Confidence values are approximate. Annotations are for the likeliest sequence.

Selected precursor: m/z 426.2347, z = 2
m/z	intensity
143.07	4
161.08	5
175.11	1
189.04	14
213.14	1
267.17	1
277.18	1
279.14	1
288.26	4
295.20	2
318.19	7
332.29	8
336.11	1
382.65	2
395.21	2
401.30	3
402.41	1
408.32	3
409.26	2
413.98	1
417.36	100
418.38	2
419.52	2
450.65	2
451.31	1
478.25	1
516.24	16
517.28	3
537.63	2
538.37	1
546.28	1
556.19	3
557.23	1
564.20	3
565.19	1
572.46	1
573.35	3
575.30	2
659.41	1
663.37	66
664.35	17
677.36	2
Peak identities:
ion	m/z
y2 +LR	288.26
y3 +I	401.30
y4 +D	516.24
y5 +F	663.37
y5++	332.29
b2 +ST	189.04
b5 +FDI	564.20
b3-H2O	318.19
a2	161.08
precursor-H2O++	417.36
y4 13C	517.28
b5 13C	565.19
y5 13C	664.35
Assignment: STFDILR
ID confidence: 99%
Alternative assignments: none
PTMs: none | Calculated monoisotopic mass: 850.4549 Da | Intensity explained: 83% | Bond coverage: 4 of 6 | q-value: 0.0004

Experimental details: The sample was prepared from Magallana gigas. Experimental condition: material: gill mitochondria; extract: phosphoprotein-enriched mitochondrial proteins. The enzyme used for digestion was trypsin. MS2 resolution: low (0.5 m/z tolerance).